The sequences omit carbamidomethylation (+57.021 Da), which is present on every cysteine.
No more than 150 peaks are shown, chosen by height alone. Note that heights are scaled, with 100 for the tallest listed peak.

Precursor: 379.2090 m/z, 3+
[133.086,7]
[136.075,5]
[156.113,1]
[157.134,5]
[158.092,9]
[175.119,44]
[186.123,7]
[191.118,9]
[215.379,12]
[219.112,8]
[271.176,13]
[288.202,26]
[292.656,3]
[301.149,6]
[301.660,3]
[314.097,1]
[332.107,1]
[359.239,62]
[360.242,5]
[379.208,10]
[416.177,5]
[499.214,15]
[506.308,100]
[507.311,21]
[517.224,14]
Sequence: GKDDTLFALR
Probability: 0.99
Modifications: none; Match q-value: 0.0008; Order not shown by the fragments: G1-K2
Peak identities: {"506.308": "y4", "359.239": "y3", "175.119": "y1", "288.202": "y2", "507.311": "y4 isotope", "499.214": "b5-H2O", "517.224": "b5", "271.176": "y2-NH3", "379.208": "prec+++", "158.092": "y1-NH3", "191.118": "internal FA-CO", "219.112": "internal FA", "186.123": "b2", "301.149": "b3", "360.242": "y3 isotope", "416.177": "b4", "314.097": "internal DDT-H2O", "332.107": "internal DDT"}

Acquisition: Sample details: organism: Homo sapiens (ancient); material: dental calculus; extract: demineralized, SP3 protein extraction. Cleavage enzyme: trypsin. The spectra were recorded on Q Exactive.